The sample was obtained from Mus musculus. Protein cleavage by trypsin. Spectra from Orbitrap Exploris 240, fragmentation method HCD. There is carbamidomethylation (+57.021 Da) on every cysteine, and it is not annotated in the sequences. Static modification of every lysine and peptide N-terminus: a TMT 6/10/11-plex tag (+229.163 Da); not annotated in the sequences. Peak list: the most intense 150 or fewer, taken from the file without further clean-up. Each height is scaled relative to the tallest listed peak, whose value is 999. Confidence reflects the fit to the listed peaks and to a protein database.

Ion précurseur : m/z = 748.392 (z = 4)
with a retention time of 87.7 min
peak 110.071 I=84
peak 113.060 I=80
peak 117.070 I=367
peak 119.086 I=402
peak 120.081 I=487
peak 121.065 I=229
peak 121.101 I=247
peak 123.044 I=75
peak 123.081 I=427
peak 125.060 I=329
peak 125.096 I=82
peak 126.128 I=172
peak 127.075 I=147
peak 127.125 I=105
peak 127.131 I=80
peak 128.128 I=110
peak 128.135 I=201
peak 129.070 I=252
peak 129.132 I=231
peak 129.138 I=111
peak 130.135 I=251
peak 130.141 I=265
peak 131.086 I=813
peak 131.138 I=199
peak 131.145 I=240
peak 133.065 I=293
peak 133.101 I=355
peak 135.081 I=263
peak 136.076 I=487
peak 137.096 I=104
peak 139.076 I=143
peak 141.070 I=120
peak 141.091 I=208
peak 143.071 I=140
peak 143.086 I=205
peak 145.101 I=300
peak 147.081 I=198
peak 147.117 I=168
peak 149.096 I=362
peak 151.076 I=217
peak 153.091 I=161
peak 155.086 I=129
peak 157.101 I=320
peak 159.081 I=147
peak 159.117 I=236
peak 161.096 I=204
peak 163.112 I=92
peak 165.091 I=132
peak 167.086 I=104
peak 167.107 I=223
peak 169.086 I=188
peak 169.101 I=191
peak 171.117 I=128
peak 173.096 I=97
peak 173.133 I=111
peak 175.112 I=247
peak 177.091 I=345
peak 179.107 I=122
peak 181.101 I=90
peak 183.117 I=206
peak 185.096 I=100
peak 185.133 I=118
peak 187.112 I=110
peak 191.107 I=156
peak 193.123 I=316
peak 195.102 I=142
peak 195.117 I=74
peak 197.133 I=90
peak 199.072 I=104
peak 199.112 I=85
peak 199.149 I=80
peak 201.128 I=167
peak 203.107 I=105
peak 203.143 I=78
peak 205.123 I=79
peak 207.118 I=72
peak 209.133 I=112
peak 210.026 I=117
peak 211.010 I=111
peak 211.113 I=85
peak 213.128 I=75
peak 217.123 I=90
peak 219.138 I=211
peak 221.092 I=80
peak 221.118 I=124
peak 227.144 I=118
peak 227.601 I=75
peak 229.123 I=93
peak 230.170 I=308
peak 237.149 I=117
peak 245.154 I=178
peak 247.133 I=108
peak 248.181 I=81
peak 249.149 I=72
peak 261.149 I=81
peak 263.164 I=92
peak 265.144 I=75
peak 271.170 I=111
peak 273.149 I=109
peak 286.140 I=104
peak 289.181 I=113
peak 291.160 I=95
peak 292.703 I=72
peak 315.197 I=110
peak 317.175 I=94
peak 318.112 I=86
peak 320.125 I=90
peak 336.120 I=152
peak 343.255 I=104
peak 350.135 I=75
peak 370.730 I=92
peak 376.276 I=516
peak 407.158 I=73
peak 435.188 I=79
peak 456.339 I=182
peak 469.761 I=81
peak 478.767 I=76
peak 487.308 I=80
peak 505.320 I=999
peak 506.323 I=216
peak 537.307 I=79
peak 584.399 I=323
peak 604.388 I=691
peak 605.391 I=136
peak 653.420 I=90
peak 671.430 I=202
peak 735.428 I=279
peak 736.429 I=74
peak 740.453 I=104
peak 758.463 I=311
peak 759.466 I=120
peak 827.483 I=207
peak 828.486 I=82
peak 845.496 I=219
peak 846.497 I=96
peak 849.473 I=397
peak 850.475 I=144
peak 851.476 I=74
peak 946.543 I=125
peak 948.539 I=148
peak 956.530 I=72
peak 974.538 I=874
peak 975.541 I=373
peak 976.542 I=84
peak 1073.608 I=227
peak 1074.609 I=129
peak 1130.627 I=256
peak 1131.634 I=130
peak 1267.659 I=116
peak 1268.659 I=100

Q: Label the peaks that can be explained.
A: 376.276 [y1]; 505.320 [y2]; 604.388 [y3]; 735.428 [y4]; 849.473 [y5]; 948.539 [y6]; 1267.659 [y9]; 343.255 [b1]; 456.339 [b2]; 584.399 [b3]; 671.430 [b4]; 758.463 [b5]; 845.496 [b6]; 974.538 [b7]; 1073.608 [b8]; 1130.627 [b9]; 487.308 [y2-H2O]; 653.420 [b4-H2O]; 740.453 [b5-H2O]; 827.483 [b6-H2O]; 956.530 [b7-H2O]; 946.543 [a7]; 286.140 [internal-EVG]; 318.112 [internal-DAM]; 320.125 [internal-GDF]; 336.120 [internal-GYD]; 350.135 [internal-YDA]; 407.158 [internal-GYDA]; 435.188 [internal-VGYD]; 120.081 [Imm-F]; 136.076 [Imm-Y]; 230.170 [cleaved tag]; 126.128 [tag reporter]; 127.125 [tag reporter]; 127.131 [tag reporter]; 128.128 [tag reporter]; 128.135 [tag reporter]; 129.132 [tag reporter]; 129.138 [tag reporter]; 130.135 [tag reporter]; 130.141 [tag reporter]; 131.138 [tag reporter]; 131.145 [tag reporter]; 506.323 [y2 M+1]; 605.391 [y3 M+1]; 736.429 [y4 M+1]; 759.466 [b5 M+1]; 828.486 [b6-H2O M+1]; 846.497 [b6 M+1]; 850.475 [y5 M+1]; 851.476 [y5 M+2]; 975.541 [b7 M+1]; 976.542 [b7 M+2]; 1074.609 [b8 M+1]; 1131.634 [b9 M+1]; 1268.659 [y9 M+1]

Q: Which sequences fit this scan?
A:
1) ILQSSSEVGYDAMLGDFVNMVEK - confident, 99%

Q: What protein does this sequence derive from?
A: 60 kDa heat shock protein, mitochondrial (Hspd1, P63038), residues 494 to 516.

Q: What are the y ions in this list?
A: y1, y2, y3, y4, y5, y6 and y9.

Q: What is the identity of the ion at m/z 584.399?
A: The ion observed at m/z 584.399 is b3. It represents the first 3 residues (ILQ), charge 1+.

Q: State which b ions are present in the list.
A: b1, b2, b3, b4, b5, b6, b7, b8 and b9.